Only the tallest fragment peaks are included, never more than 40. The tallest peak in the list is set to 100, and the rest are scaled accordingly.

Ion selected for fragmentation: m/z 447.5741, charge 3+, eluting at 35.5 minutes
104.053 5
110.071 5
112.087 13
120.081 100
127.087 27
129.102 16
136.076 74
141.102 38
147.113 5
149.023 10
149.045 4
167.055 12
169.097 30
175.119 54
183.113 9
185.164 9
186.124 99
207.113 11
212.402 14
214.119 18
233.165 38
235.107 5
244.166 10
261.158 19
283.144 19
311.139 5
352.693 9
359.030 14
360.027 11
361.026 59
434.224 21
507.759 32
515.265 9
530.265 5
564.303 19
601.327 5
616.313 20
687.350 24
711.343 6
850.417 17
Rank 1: NVIFYATSNRR - 50%; or NVLFYATSNRR - 50%
Observed mass: 1339.700 Da
Fragment ions, assuming the first:
175.119	y(1)
352.693	y(6)(2+)
434.224	y(7)(2+)
507.759	y(8)(2+)
564.303	y(9)(2+)
214.119	b(2)
515.265	y(4)-NH3
616.313	y(5)-NH3
687.350	y(6)-NH3
850.417	y(7)-NH3
186.124	a(2)
207.113	internal YA-CO
233.165	internal IF-CO
235.107	internal YA
261.158	internal IF
283.144	internal FY-CO
311.139	internal FY
112.087	Imm-R-NH3
120.081	Imm-F
136.076	Imm-Y

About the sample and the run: The sample was prepared from Hyphomicrobium sp. MC8b. The sample: strain: MC8b; material: cells; medium: mineral minimal medium; time: exponential phase; genome: PRJEB40967. Protease used: trypsin. Instrument used: Q Exactive HF.